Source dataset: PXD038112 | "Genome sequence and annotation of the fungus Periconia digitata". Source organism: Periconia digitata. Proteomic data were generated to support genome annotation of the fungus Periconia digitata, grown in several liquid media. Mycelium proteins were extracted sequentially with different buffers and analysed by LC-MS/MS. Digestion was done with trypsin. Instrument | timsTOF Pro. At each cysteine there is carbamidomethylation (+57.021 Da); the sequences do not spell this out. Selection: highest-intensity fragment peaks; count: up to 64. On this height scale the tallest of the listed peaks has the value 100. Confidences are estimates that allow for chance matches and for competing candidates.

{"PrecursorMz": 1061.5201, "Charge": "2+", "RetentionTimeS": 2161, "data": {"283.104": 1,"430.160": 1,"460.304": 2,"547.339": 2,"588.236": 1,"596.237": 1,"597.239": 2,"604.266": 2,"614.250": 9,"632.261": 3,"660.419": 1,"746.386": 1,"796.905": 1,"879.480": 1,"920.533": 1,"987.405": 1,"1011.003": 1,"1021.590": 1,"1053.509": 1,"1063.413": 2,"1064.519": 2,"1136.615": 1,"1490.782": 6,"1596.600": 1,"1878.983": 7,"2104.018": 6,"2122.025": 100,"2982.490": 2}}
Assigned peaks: 430.16 b3 | 460.30 y4 | 547.34 y5 | 604.27 a5 | 614.25 b5-H2O | 632.26 b5 | 660.42 y6 | 920.53 y8 | 1021.59 y9 | 1136.62 y10 | 1490.78 y13 | 1878.98 y16 | 2122.03 parent
Assignment: NEWTTPEQDTPYLSSIIK
Confidence: high
Not ruled out: none in contention
Molecular formula: C95H144N22O33 | Share of listed intensity explained: 84% | Bonds covered: 9 of 17 | Organism: Periconia digitata | Measured neutral mass: 2121.026 Da | Order not shown by the fragments: N1-E2, P6-Q8, P11-Y12, S15-K18